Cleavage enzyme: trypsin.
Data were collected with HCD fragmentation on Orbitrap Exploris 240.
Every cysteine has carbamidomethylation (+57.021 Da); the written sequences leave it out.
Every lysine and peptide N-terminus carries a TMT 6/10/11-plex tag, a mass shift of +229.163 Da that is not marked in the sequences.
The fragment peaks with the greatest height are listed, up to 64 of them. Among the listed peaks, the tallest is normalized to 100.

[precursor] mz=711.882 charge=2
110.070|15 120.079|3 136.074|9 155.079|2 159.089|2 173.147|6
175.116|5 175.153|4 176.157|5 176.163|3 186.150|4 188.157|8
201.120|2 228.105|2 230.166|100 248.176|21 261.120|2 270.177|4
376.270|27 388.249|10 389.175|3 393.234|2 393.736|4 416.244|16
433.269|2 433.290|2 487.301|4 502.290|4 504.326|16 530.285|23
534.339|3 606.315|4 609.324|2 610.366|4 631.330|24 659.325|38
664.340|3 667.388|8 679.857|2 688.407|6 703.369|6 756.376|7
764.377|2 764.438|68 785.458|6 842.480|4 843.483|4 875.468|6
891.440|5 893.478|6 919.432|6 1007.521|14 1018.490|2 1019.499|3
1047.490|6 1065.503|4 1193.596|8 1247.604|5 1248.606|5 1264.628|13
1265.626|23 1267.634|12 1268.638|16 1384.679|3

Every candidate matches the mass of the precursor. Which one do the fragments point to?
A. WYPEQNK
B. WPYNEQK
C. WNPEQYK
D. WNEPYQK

Option D, WNEPYQK.

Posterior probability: 99%
Assigned peaks: 230.166 (tag ion) | 764.438 (y4) | 659.325 (b3) | 376.270 (y1) | 631.330 (a3) | 530.285 (b2) | 504.326 (y2) | 416.244 (b1) | 1007.521 (y6) | 388.249 (a1) | 136.074 (imm(Y)) | 667.388 (y3) | 756.376 (b4) | 893.478 (y5) | 919.432 (b5) | 875.468 (y5-H2O) | 703.369 (precursor-NH3^2) | 1047.490 (b6) | 891.440 (a5) | 487.301 (y2-NH3) | 502.290 (a2) | 1019.499 (a6) | 389.175 (PYQ internal) | 261.120 (PY internal) | 159.089 (imm(W))